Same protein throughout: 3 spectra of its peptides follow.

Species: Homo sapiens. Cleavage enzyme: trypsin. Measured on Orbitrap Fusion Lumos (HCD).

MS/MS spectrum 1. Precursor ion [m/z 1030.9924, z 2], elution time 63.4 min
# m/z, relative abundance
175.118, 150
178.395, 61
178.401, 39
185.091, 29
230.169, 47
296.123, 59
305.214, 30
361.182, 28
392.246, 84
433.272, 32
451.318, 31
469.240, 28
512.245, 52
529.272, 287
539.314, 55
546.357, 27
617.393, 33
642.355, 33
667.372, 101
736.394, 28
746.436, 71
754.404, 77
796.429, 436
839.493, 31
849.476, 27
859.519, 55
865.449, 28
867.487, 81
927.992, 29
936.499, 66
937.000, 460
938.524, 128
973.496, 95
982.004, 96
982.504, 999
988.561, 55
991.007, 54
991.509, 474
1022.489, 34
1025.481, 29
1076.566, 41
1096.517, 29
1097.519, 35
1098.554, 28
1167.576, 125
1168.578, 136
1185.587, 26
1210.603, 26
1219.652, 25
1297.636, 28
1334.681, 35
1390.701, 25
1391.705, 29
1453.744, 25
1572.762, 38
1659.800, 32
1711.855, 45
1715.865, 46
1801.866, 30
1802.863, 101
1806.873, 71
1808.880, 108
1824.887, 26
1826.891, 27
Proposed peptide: (tmtpro)-SFQSLAC(cam)S(ph)PGLPAADR
Match confidence: almost certain, 99%
Labelled peaks: {"175.12": "y1", "305.21": "tag ion", "361.18": "y3", "392.25": "b1", "512.25": "y5-NH3", "529.27": "y5", "539.31": "b2", "642.36": "y6", "667.37": "b3", "736.39": "b4-H2O", "754.40": "b4", "796.43": "y8", "839.49": "a5", "849.48": "b5-H2O", "865.45": "y9-H3PO4", "867.49": "b5", "938.52": "b6", "982.00": "precursor-H3PO4++", "1025.48": "y10-H3PO4", "1096.52": "y11-H3PO4", "1097.52": "y11-H3PO4 iso1", "1098.55": "b7", "1167.58": "b8-H3PO4", "1168.58": "b8-H3PO4 iso1"}

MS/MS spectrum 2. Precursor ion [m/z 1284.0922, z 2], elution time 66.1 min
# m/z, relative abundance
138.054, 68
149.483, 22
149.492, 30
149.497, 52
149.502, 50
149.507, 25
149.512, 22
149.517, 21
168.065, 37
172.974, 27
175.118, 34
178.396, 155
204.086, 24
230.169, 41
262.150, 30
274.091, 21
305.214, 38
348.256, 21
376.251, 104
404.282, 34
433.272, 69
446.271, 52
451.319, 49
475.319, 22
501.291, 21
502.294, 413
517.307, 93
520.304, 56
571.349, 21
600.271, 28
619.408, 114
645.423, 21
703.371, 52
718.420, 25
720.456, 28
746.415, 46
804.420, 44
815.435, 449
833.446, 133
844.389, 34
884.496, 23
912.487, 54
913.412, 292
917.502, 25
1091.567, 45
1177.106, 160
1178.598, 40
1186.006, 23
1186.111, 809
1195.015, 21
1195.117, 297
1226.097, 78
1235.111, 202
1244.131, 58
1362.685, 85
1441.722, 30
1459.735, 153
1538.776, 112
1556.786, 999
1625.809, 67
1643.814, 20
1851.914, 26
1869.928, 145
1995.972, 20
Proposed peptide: (tmtpro)-AGS(ph)PFS(ph)PPPSSSSLTGEAAISR
Match confidence: almost certain, 99%
Labelled peaks: {"175.12": "y1", "262.15": "y2", "305.21": "tag ion", "348.26": "a1", "376.25": "b1", "433.27": "b2", "446.27": "y4", "502.29": "b3-H3PO4", "517.31": "y5", "600.27": "b3", "703.37": "y7", "746.42": "b5-H3PO4", "804.42": "y8", "844.39": "b5", "913.41": "b6-H3PO4", "917.50": "y9", "1091.57": "y11", "1178.60": "y12", "1362.69": "y14", "1441.72": "y15-H2O", "1459.74": "y15", "1538.78": "y16-H2O", "1556.79": "y16", "1625.81": "y17-H3PO4", "1869.93": "y19-H3PO4"}

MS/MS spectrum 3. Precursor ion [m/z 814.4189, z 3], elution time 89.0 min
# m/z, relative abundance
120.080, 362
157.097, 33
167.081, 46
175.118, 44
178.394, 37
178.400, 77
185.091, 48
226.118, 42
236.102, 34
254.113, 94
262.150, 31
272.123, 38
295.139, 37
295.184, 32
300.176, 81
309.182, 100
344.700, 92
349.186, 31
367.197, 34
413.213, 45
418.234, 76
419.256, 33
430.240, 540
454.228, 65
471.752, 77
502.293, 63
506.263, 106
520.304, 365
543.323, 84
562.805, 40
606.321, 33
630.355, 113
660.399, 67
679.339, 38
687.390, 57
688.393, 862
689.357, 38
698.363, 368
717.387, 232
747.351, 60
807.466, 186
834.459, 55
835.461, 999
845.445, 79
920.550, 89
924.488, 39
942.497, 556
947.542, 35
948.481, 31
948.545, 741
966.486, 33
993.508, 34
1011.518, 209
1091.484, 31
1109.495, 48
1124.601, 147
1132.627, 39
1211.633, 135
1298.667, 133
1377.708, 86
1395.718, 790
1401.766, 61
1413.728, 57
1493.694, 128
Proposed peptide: (tmtpro)-GGTPAFLPSSLS(ph)PQSSLPASR
Match confidence: almost certain, 99%
Labelled peaks: {"120.08": "F immonium", "157.10": "int PS-CO", "167.08": "int PS-H2O", "175.12": "y1", "185.09": "int PS", "226.12": "int PQ", "254.11": "int PSS-H2O", "262.15": "y2", "272.12": "int PSS", "413.21": "y4-NH3", "419.26": "b2", "430.24": "y4", "471.75": "y9++", "502.29": "b3-H2O", "506.26": "y10-H3PO4++", "520.30": "b3", "543.32": "y5", "562.81": "y11-H3PO4++", "606.32": "y12-H3PO4++", "630.36": "y6", "660.40": "a5", "688.39": "b5", "698.36": "y14-H3PO4++", "717.39": "y7", "747.35": "y14++", "807.47": "a6", "835.46": "b6", "845.45": "y8", "920.55": "a7", "924.49": "y9-H2O", "942.50": "y9", "948.55": "b7", "1011.52": "y10-H3PO4", "1091.48": "y10-H2O", "1109.50": "y10", "1124.60": "y11-H3PO4", "1132.63": "b9", "1211.63": "y12-H3PO4", "1298.67": "y13-H3PO4", "1395.72": "y14-H3PO4", "1401.77": "b12-H3PO4", "1493.69": "y14"}

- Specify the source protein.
  PDZ and LIM domain protein 2 (PDLIM2, Q96JY6).

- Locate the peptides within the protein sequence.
  AGSPFSPPPSSSSLTGEAAISR (132-153), SFQSLACSPGLPAADR (154-169), GGTPAFLPSSLSPQSSLPASR (255-275).

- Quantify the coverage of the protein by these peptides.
  59 of 352 residues covered (17%).